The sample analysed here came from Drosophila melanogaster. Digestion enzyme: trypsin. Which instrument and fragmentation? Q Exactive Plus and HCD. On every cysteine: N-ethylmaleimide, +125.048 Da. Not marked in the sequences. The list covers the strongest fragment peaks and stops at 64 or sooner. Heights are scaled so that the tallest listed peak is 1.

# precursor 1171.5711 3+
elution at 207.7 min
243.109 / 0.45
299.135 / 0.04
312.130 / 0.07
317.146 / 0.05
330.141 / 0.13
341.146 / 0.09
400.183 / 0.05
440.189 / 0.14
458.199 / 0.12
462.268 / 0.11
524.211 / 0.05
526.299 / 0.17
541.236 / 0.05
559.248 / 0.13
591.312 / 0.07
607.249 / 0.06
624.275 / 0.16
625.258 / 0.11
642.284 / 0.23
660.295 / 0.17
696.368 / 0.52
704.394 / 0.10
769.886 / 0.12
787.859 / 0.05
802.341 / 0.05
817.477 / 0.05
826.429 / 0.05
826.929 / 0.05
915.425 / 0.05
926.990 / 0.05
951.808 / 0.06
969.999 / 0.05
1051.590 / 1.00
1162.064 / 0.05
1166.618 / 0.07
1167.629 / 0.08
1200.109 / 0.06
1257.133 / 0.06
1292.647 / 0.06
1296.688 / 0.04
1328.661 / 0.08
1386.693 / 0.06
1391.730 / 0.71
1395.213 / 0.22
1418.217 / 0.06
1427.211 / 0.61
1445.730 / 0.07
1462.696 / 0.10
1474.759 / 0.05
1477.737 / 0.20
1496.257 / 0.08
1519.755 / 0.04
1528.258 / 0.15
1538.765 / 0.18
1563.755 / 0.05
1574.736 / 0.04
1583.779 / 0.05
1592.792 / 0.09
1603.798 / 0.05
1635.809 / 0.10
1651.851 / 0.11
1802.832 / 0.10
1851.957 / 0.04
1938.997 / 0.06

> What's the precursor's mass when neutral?
3511.691 Da, calculated as (m/z − 1.00728) × 3.

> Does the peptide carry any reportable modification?
Yes. Modification(s): oxidation on M12 and oxidation on M20.

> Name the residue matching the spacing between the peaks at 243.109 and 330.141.
Delta = 87.032; match: serine (S) (residue mass 87.032).

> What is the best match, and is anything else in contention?
NQSQTTPTAADM[+15.9949]AQLSSLLM[+15.9949]PGADPHLLESLSR, probability 0.99

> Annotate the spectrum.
[(243.11, "b2"), (299.14, "SQT-H2O internal"), (312.13, "b3-H2O"), (317.15, "SQT internal"), (330.14, "b3"), (341.15, "PGAD internal"), (440.19, "b4-H2O"), (458.20, "b4"), (462.27, "y4"), (526.30, "y9^2+"), (541.24, "b5-H2O"), (559.25, "b5"), (591.31, "y5"), (642.28, "b6-H2O"), (660.30, "b6"), (696.37, "y13^2+"), (704.39, "y6"), (769.89, "y14^2+"), (817.48, "y7"), (826.43, "y15^2+"), (826.93, "y15^2+ M+1"), (970.00, "y18^2+"), (1051.59, "y9"), (1166.62, "y10"), (1167.63, "y10 M+1"), (1257.13, "y23^2+"), (1292.65, "y24^2+"), (1391.73, "y13"), (1395.21, "y27-CH4SO^2+"), (1418.22, "y27-H2O^2+"), (1427.21, "y27^2+"), (1445.73, "y28-CH4SO^2+"), (1474.76, "y14-CH4SO"), (1477.74, "y28^2+"), (1496.26, "y29-CH4SO^2+"), (1519.76, "y29-NH3^2+"), (1528.26, "y29^2+"), (1538.77, "y14"), (1583.78, "y30-NH3^2+"), (1603.80, "y31-CH4SO^2+"), (1635.81, "y31^2+"), (1651.85, "y15"), (1851.96, "y17"), (1939.00, "y18")]

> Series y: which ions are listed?
y4, y5, y6, y7, y9, y10, y13, y14, y15, y17, y18, y23, y24, y27, y28, y29 and y31.

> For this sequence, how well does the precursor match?
Error -0.2 ppm vs. calculated m/z 1171.5714.

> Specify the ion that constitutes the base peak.
m/z 1051.590: y9, the last 9 residues (PHLLESLSR), charge 1+.